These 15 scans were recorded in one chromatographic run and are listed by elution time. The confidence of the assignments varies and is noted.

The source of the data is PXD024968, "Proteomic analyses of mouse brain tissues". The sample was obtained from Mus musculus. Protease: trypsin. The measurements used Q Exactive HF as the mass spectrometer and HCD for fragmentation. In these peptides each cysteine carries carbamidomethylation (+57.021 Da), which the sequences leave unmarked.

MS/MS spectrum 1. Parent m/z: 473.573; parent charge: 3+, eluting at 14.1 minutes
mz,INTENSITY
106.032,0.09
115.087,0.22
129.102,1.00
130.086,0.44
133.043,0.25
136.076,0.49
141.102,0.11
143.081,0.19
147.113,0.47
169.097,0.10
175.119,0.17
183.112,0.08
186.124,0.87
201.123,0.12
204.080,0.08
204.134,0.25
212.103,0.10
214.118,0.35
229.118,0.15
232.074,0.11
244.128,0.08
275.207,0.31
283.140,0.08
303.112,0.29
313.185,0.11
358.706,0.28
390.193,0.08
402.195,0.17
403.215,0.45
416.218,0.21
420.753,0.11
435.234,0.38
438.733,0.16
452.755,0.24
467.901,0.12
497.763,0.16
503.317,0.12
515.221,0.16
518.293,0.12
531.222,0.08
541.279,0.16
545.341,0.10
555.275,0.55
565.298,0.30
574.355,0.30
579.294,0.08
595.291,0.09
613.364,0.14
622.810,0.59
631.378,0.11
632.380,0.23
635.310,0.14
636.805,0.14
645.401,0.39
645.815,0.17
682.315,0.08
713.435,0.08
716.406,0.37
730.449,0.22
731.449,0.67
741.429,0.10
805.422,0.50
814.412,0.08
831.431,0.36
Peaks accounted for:
mz,ion
147.113,y1
635.310,y6
452.755,y8++
435.234,y11+++
515.221,b4
555.275,b10++
636.805,b11++
129.102,y1-H2O
130.086,y1-NH3
467.901,precursor-NH3+++
136.076,imm. Y
Peptide matches:
1) DNREIRPGGNYK | 0.90
Bond coverage: 5 of 11; Precursor neutral mass: 1417.697 Da; Residues the ladder does not order: N2-E4, I5-R6, P7-N10
Another precursor seems to contribute: NVVIKADGK/2 at m/z 472.28, with y2 204.134, b2 214.118, b3 313.185, y5 518.293, y6 631.378, y7 730.449

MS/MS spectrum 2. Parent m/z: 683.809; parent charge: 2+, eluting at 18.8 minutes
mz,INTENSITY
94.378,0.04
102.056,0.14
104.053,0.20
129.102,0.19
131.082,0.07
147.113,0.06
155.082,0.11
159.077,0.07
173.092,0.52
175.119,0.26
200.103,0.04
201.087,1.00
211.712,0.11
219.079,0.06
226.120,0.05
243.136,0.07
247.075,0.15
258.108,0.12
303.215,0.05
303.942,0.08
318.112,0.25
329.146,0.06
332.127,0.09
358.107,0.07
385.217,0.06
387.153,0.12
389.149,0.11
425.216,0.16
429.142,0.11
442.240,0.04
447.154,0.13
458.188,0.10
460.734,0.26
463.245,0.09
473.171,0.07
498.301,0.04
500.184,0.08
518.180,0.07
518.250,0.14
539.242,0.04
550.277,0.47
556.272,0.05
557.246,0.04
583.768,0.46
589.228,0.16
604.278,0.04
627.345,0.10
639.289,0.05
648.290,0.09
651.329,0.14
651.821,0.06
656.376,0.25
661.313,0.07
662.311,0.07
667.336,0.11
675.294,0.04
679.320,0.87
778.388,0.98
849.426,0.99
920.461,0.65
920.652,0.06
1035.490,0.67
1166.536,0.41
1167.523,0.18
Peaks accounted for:
mz,ion
175.119,y1
303.215,y2
463.245,y3
550.277,y4
679.320,y5
778.388,y6
849.426,y7
425.216,y7++
920.461,y8
460.734,y8++
1035.490,y9
518.250,y9++
1166.536,y10
583.768,y10++
648.290,y11++
201.087,b2
332.127,b3
447.154,b4
589.228,b6
661.313,y5-H2O
639.289,y11-H2O++
429.142,b4-H2O
500.184,b5-H2O
173.092,a2
675.294,precursor-NH3++
219.079,internal-MD-CO
247.075,internal-MD
258.108,internal-DAA
318.112,internal-MDA
389.149,internal-MDAA
102.056,imm. E
104.053,imm. M
Peptide matches:
1) AEMDAAVESCKR | 0.99
Bond coverage: 11 of 11; Precursor neutral mass: 1365.603 Da; Residues the ladder does not order: none

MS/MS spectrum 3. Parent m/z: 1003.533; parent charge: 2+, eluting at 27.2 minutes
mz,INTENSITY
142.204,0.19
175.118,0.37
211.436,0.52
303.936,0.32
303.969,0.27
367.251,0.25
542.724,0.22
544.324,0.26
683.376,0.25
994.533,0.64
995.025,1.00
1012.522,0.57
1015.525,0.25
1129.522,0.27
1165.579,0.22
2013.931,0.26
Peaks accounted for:
mz,ion
175.118,y1
544.324,y5
1012.522,y11
367.251,b3
994.533,b8
683.376,y14-NH3++
995.025,precursor-NH3++
Peptide matches:
1) RPIPCKLEPGGGAEAQAVR | 0.60
Precursor neutral mass: 2005.051 Da

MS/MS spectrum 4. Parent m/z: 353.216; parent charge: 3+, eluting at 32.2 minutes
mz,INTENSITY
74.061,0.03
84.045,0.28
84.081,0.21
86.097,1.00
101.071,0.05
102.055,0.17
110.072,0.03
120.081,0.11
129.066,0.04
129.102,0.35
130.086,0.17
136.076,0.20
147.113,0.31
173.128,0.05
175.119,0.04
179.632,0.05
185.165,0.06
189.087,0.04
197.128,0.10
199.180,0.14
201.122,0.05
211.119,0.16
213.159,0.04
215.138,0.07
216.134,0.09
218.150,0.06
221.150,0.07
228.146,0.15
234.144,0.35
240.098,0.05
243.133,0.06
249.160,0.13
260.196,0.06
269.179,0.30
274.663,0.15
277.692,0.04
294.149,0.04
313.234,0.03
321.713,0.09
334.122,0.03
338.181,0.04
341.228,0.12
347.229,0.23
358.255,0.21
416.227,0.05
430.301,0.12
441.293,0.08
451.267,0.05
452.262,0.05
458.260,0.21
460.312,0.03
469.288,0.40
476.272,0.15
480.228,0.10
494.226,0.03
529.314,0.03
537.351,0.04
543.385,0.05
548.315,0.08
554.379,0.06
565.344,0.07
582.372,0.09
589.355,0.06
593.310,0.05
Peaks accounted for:
mz,ion
147.113,y1
74.061,y1++
234.144,y2
347.229,y3
476.272,y4
589.355,y5
228.146,b2
341.228,b3
469.288,b4
582.372,b5
129.102,y1-H2O
130.086,y1-NH3
216.134,y2-H2O
458.260,y4-H2O
211.119,b2-NH3
452.262,b4-NH3
565.344,b5-NH3
313.234,a3
441.293,a4
554.379,a5
173.128,internal-LS-CO
201.122,internal-LS
215.138,internal-LE-CO
243.133,internal-LE
84.045,imm. E-H2O
84.081,imm. K-NH3
86.097,imm. L/I
101.071,imm. Q
102.055,imm. E
Peptide matches:
1) ARLQLELSK | 0.99
Bond coverage: 7 of 8; Precursor neutral mass: 1056.626 Da; Residues the ladder does not order: A1-R2

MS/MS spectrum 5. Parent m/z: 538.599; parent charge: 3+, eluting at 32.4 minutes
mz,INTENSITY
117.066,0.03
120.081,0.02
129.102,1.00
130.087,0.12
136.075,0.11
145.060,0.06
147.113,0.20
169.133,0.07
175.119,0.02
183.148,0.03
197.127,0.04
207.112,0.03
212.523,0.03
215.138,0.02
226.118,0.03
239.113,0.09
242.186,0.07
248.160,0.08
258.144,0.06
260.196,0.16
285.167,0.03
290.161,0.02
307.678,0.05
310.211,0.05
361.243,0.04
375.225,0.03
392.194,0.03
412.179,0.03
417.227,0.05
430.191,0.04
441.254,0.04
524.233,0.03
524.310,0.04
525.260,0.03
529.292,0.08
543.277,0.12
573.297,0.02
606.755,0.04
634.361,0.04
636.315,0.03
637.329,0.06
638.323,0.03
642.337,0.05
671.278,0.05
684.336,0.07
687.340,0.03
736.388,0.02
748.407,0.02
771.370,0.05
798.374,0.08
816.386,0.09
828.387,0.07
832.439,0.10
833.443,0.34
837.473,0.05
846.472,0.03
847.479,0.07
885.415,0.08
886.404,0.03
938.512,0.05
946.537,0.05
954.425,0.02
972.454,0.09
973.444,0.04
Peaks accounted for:
mz,ion
147.113,y1
248.160,y2
361.243,y3
524.310,y4
684.336,y5
771.370,y6
828.387,y7
885.415,y8
972.454,y9
430.191,b4
543.277,b5
642.337,b6
129.102,y1-H2O
130.087,y1-NH3
954.425,y9-H2O
412.179,b4-H2O
525.260,b5-H2O
145.060,a2
136.075,imm. Y
Peptide matches:
1) GDKELVSGGSCYITK | 0.99
Bond coverage: 11 of 14; Precursor neutral mass: 1612.775 Da; Residues the ladder does not order: G1-E4
Another precursor seems to contribute: HTLSYVDIK/2 at m/z 538.29, with b2 239.113, y2 260.196, y3 375.225, b7 816.386, y7 837.473, y8 938.512

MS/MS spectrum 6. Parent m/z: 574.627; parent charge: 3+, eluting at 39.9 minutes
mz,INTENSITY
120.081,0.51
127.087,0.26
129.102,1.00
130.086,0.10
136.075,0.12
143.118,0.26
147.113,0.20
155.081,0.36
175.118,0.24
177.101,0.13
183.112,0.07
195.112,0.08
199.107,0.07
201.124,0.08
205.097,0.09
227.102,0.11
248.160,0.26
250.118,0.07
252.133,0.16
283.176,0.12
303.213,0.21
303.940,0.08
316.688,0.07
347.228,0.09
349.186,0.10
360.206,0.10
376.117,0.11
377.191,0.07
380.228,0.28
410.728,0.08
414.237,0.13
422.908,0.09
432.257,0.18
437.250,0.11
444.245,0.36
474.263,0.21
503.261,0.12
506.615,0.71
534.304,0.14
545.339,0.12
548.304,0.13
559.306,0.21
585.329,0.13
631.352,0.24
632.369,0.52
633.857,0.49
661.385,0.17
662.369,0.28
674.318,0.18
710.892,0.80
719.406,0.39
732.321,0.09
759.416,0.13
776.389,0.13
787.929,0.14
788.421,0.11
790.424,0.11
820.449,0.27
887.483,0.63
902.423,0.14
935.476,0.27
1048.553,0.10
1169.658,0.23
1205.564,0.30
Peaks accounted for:
mz,ion
175.118,y1
303.213,y2
432.257,y3
545.339,y4
632.369,y5
316.688,y5++
719.406,y6
360.206,y6++
820.449,y7
410.728,y7++
935.476,y8
1048.553,y9
776.389,y13++
414.237,b4
674.318,b6
902.423,b8
199.107,b4-NH3++
143.118,a2
376.117,internal-DME
Peptide matches:
1) GLKDMELDTSSIEKR | 0.99
Bond coverage: 11 of 14; Precursor neutral mass: 1720.859 Da; Residues the ladder does not order: G1-L2, K3-D4, M5-E6
Another precursor seems to contribute: FGPPGPPGKPEISNVTK/3 at m/z 574.65, with y1 147.113, b2 205.097, y2 248.160, y3 347.228, y5 548.304, y6 661.385, y7 790.424, y8 887.483

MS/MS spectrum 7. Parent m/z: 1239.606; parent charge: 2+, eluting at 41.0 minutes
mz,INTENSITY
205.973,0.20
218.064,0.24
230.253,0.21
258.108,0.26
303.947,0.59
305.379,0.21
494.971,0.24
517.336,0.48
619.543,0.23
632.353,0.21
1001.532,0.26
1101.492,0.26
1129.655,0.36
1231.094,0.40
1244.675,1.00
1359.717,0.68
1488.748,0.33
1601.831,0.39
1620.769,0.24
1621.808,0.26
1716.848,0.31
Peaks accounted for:
mz,ion
517.336,y4
632.353,y5
1129.655,y9
1244.675,y10
1101.492,b19-NH3++
1231.094,precursor-NH3++
Peptide matches:
1) LAQESTM[+15.9949]DVENDKQQLDEKLK | 0.60
Precursor neutral mass: 2477.197 Da

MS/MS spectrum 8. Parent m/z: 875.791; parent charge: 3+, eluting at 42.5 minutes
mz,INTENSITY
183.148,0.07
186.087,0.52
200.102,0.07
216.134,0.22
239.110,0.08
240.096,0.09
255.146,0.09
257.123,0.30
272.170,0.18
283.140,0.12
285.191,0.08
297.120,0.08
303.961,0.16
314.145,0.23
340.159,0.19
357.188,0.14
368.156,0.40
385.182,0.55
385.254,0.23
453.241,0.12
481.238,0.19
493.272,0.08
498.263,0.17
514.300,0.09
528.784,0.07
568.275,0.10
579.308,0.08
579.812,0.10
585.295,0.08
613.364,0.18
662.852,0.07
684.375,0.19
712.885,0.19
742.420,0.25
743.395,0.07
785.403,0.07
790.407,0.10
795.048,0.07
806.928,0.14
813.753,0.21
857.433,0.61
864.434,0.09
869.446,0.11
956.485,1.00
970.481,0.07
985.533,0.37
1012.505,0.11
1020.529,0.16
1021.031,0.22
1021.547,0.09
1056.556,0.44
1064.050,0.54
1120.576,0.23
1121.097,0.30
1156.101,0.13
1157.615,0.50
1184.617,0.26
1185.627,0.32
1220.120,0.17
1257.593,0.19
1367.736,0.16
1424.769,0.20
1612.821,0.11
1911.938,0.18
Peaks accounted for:
mz,ion
272.170,y2
385.254,y3
514.300,y4
613.364,y5
742.420,y6
857.433,y7
985.533,y8
493.272,y8++
1056.556,y9
528.784,y9++
1157.615,y10
579.308,y10++
1367.736,y12
684.375,y12++
1424.769,y13
712.885,y13++
806.928,y15++
864.434,y16++
1911.938,y18
956.485,y18++
1020.529,y19++
1064.050,y20++
1156.101,y22++
1184.617,y23++
1220.120,y24++
813.753,y24+++
186.087,b2
257.123,b3
314.145,b4
385.182,b5
498.263,b6
585.295,b7
1012.505,b11
1257.593,b14
255.146,y2-NH3
239.110,b3-H2O
240.096,b3-NH3
297.120,b4-NH3
368.156,b5-NH3
481.238,b6-NH3
568.275,b7-NH3
357.188,a5
869.446,precursor-H2O+++
200.102,internal-AAG
216.134,internal-SK
579.812,y10++ 13C
1021.031,y19++ 13C
Peptide matches:
1) NAAGAISKPSDSTGPITAKDEVELPR selected as M+1 | 0.90
Bond coverage: 20 of 25; Precursor neutral mass: 2624.351 Da (M+1 peak); Residues the ladder does not order: N1-A2, P9-S10, S12-T13, P15-I16, P25-R26

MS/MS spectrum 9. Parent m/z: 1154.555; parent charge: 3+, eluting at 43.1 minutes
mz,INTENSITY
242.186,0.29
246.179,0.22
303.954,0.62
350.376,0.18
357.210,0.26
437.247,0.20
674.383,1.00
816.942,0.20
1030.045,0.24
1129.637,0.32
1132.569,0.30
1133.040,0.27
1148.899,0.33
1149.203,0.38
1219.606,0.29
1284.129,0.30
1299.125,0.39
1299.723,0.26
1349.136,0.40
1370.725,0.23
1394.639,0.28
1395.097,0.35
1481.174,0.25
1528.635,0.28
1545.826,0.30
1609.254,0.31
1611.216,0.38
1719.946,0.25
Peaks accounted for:
mz,ion
246.179,y2
674.383,y6
1129.637,y10
1299.723,y12
1132.569,y23++
1349.136,y27++
1481.174,y29++
242.186,b2
357.210,b3
1528.635,b14
1394.639,b28++
1148.899,precursor-NH3+++
Peptide matches:
1) LKDSGTYTCTASNEAGSSSSSAAVAVREPPSFVK | 0.90
Bond coverage: 10 of 33; Precursor neutral mass: 3460.643 Da; Residues the ladder does not order: L1-K2, S4-G5, T6-Y7, T8-A11, S12-E14, A15-A22, A23-V24, A25-E28, P29-F32, V33-K34

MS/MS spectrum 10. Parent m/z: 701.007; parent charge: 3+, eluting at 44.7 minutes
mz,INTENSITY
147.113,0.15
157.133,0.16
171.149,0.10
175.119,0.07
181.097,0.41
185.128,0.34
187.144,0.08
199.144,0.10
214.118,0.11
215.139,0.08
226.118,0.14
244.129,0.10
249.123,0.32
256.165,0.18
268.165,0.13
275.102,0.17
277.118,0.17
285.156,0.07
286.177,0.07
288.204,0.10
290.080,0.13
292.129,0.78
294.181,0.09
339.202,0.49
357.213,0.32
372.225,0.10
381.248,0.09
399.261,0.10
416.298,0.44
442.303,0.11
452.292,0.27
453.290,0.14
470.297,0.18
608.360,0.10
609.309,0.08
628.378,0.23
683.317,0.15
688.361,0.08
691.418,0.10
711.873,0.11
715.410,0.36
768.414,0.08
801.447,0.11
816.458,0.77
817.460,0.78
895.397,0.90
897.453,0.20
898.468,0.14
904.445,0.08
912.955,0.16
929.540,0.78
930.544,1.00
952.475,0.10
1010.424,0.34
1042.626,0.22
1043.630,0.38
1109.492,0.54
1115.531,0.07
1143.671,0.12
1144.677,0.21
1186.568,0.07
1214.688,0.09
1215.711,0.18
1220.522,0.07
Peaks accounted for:
mz,ion
147.113,y1
294.181,y2
711.873,y11++
768.414,y12++
912.955,y14++
277.118,b2
904.445,y14-NH3++
249.123,a2
Peptide matches:
1) FECEISKENEKVQWFK | 0.90
Bond coverage: 5 of 15; Precursor neutral mass: 2099.999 Da; Residues the ladder does not order: F1-E2, C3-E4, S6-W14
Another precursor seems to contribute: IAATILTSPDLRK/2 at m/z 699.92, with b2 185.128, b3 256.165, b4 357.213, y3 416.298, b5 470.297, y5 628.378, y6 715.410, y7 816.458, y8 929.540, y9 1042.626, y10 1143.671

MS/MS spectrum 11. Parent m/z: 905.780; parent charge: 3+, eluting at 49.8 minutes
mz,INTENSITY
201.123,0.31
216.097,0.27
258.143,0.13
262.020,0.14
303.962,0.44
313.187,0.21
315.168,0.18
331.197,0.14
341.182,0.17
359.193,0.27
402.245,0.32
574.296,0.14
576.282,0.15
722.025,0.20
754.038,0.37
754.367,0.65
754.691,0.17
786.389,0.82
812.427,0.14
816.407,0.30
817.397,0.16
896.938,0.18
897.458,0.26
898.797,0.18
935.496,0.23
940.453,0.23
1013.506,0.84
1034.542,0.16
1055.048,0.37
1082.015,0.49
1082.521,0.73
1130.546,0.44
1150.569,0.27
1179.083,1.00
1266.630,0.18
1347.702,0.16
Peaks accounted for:
mz,ion
402.245,y3
574.296,y5
1013.506,y9
1150.569,y10
940.453,y16++
1082.015,y19++
1130.546,y20++
1179.083,y21++
201.123,b2
258.143,b3
359.193,b4
341.182,b4-H2O
331.197,a4
1082.521,y19++ 13C
Peptide matches:
1) ISGTPPPSVTWTHFGHPVNEGDNLR | 0.90
Bond coverage: 10 of 24; Precursor neutral mass: 2714.318 Da; Residues the ladder does not order: I1-S2, P7-V9, T10-G15, P17-E20, G21-D22, N23-R25

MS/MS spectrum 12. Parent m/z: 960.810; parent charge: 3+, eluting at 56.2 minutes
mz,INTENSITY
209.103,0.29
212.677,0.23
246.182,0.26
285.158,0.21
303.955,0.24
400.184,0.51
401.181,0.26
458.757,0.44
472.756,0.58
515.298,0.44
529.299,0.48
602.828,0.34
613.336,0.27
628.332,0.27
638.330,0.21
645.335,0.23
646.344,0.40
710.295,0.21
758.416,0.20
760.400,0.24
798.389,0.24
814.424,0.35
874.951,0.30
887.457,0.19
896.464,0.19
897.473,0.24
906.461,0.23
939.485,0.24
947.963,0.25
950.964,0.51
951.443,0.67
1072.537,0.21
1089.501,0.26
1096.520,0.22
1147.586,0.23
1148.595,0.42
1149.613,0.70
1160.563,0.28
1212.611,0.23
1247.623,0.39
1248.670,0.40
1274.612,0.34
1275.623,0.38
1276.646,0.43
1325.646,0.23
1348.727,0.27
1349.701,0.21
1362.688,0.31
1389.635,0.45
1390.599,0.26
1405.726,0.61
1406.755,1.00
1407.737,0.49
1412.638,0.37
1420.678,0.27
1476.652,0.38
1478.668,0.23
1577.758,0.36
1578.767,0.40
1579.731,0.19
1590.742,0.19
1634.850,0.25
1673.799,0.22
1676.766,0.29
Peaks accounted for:
mz,ion
798.389,y6
1089.501,y8
1160.563,y9
1389.635,y11
1476.652,y12
1676.766,y14
613.336,b5
472.756,b8++
529.299,b9++
602.828,b10++
646.344,b11++
896.464,b16++
1412.638,y12-CH4SO
887.457,b16-H2O++
Peptide matches:
1) KRQEAPPHIFSISDNAYQFM[+15.9949]LTDR | 0.90
Bond coverage: 10 of 23; Precursor neutral mass: 2879.408 Da; Residues the ladder does not order: K1-A5, P6-H8, D14-N15, Y17-Q18, F19-R24

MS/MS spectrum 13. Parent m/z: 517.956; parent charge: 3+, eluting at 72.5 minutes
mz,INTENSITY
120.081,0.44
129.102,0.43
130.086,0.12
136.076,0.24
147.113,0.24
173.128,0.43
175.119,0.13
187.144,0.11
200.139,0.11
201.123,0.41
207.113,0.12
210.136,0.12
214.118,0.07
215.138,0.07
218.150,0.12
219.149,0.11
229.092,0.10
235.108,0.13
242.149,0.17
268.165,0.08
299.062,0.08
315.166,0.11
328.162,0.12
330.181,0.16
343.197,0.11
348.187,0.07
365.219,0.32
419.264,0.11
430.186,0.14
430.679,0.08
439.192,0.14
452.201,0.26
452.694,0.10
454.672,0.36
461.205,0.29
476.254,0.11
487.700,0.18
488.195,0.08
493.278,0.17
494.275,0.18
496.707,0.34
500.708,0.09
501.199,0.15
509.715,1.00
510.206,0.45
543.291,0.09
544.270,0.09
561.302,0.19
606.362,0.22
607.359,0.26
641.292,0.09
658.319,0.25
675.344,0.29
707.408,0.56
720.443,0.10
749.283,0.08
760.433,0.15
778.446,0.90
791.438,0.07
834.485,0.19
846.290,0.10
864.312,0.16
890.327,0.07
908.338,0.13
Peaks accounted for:
mz,ion
147.113,y1
218.150,y2
365.219,y3
493.278,y4
606.362,y5
707.408,y6
778.446,y7
201.123,b2
348.187,b3
561.302,b5
675.344,b6
129.102,y1-H2O
130.086,y1-NH3
200.139,y2-H2O
476.254,y4-NH3
760.433,y7-H2O
330.181,b3-H2O
543.291,b5-H2O
544.270,b5-NH3
658.319,b6-NH3
173.128,a2
187.144,internal-TL-CO
207.113,internal-SF-CO
214.118,internal-VN
215.138,internal-TL
229.092,internal-NN
235.108,internal-SF
242.149,internal-LQ
328.162,internal-VNN
343.197,internal-TLQ
120.081,imm. F
Peptide matches:
1) ISFVNNVATLQFAK | 0.99
Bond coverage: 11 of 13; Precursor neutral mass: 1550.846 Da; Residues the ladder does not order: I1-S2, V4-N5

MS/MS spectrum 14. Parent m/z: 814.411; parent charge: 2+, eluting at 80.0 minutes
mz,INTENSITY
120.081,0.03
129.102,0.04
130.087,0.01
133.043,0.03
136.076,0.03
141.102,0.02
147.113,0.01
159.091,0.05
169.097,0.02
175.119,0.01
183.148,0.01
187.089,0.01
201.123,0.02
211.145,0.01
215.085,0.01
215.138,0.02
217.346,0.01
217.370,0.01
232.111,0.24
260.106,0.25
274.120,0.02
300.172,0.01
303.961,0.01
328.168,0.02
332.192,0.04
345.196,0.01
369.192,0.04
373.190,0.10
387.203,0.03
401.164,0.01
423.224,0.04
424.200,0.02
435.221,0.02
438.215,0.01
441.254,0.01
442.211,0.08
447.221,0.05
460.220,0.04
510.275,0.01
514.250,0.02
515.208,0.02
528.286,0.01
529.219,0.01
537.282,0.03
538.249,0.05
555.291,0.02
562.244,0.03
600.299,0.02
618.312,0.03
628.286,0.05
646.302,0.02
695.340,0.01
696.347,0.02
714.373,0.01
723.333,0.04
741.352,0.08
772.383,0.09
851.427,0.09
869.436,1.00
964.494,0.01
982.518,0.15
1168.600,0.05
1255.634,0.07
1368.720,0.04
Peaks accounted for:
mz,ion
147.113,y1
332.192,y4
447.221,y5
562.244,y6
772.383,y8
869.436,y9
435.221,y9++
982.518,y10
1168.600,y11
1255.634,y12
1368.720,y13
260.106,b2
373.190,b3
460.220,b4
646.302,b5
129.102,y1-H2O
130.087,y1-NH3
201.123,y2-NH3
851.427,y9-H2O
442.211,b4-H2O
628.286,b5-H2O
133.043,a1
232.111,a2
345.196,a3
183.148,internal-LP-CO
211.145,internal-LP
274.120,internal-SW
300.172,internal-WL
369.192,internal-LSW-H2O
387.203,internal-LSW
401.164,internal-LDDG
423.224,internal-PPLD
538.249,internal-PPLDD
159.091,imm. W
Peptide matches:
1) CVLSWLPPLDDGGAK | 0.99
Bond coverage: 10 of 14; Precursor neutral mass: 1626.807 Da; Residues the ladder does not order: C1-V2, P8-L9, G12-A14

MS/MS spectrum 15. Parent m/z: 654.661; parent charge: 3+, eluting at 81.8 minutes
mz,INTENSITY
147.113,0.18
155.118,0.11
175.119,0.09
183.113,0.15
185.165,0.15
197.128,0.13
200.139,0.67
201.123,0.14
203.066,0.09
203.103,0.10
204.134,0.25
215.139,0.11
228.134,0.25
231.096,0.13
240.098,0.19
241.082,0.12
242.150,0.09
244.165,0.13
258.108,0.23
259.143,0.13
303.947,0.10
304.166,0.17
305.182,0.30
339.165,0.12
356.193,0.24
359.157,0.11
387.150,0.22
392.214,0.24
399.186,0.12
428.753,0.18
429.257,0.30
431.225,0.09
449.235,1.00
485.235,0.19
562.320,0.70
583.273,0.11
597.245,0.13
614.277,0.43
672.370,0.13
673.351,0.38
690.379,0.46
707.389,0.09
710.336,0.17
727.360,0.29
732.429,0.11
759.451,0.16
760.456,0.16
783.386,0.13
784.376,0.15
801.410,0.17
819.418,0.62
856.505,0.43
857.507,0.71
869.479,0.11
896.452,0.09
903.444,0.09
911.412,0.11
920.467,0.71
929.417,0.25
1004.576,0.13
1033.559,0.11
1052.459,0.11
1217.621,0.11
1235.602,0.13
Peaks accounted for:
mz,ion
147.113,y1
204.134,y2
305.182,y3
392.214,y4
449.235,y5
562.320,y6
690.379,y7
819.418,y8
920.467,y9
1033.559,y10
1235.602,y12
228.134,b2
356.193,b3
485.235,b4
614.277,b5
727.360,b6
929.417,b8
431.225,y5-H2O
672.370,y7-H2O
673.351,y7-NH3
801.410,y8-H2O
903.444,y9-NH3
339.165,b3-NH3
597.245,b5-NH3
710.336,b6-NH3
911.412,b8-H2O
200.139,a2
183.113,internal-IS-H2O
197.128,internal-LT-H2O
201.123,internal-IS
203.066,internal-SD
203.103,internal-TE-CO
215.139,internal-LT
231.096,internal-TE
240.098,internal-QE-H2O
242.150,internal-LQ
258.108,internal-QE
359.157,internal-TEQ
387.150,internal-QEE
Peptide matches:
1) NLQEEISDLTEQLGSTGK | 0.99
Bond coverage: 15 of 17; Precursor neutral mass: 1960.961 Da; Residues the ladder does not order: N1-L2, S7-D8